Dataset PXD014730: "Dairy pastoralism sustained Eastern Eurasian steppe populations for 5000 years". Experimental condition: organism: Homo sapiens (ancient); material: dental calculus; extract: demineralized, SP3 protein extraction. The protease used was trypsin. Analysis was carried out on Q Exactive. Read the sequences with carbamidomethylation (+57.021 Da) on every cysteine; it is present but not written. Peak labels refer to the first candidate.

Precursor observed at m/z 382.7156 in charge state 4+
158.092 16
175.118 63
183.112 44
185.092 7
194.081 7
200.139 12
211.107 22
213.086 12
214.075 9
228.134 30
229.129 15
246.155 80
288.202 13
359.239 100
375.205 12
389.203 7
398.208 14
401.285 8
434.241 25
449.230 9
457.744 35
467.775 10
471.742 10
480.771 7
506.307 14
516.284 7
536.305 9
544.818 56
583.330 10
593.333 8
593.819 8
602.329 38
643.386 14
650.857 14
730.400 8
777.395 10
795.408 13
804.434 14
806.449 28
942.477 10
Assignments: y1 +R (175.118), y2 +A (246.155), y3 +L (359.239), y4 +F (506.307), y5 +S (593.333), y7 +PN (804.434), y8^2 +R (480.771), y9^2 +K (544.818), y10^2 +D (602.329), y11^2 +P (650.857), y11^3 (434.241), b2 +LN (228.134), y1-17 (158.092), y2-17 (229.129), y9-17^2 (536.305), y10-17^2 (593.819), b2-17 (211.107), a2 (200.139), internal PD-28 (185.092), internal PD (213.086)
Proposed sequence: LNPDKRPNSFLAR
Match probability: 99%
Competing matches: none
Elemental formula: C67H110N22O19; Theoretical neutral mass: 1526.8318 Da; Mass error: +1.0 ppm; Intensity explained: 66%; Backbone bonds with an ion: 10 of 12; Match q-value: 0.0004